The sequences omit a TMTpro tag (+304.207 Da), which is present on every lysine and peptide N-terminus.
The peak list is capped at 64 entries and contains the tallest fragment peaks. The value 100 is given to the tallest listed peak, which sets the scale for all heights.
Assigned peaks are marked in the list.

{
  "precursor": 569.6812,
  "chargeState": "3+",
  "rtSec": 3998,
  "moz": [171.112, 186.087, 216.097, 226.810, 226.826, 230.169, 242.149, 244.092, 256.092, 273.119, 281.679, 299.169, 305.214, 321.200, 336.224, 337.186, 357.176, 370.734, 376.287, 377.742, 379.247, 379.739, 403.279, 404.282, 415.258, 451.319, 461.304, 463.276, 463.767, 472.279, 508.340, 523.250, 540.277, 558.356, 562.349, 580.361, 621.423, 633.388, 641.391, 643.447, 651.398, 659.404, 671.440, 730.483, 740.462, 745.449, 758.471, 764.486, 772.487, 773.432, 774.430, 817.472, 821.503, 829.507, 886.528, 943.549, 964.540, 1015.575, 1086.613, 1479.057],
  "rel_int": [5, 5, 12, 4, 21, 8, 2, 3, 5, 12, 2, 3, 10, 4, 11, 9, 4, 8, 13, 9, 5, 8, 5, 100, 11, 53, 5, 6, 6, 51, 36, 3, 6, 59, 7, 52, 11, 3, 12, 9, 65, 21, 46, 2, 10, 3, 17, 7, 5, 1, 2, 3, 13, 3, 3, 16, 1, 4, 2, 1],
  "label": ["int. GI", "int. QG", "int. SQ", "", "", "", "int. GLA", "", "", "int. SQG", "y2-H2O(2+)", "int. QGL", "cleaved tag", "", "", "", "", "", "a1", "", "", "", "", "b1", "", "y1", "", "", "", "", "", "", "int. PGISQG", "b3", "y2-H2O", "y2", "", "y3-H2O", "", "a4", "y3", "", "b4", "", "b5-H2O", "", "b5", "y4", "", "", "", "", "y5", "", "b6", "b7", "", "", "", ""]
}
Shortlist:
1. VPGISQGLAEK | near certain, 99%
Modified residues: only the fixed ones | Theoretical neutral mass: 1706.0224 Da | Explained intensity: 64% | Neutral mass: 1706.022 Da | Order not fixed by the main ion series: P2-G3

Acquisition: The peptides come from proteins digested with trypsin. Mass spectrometer used: Orbitrap Fusion Lumos.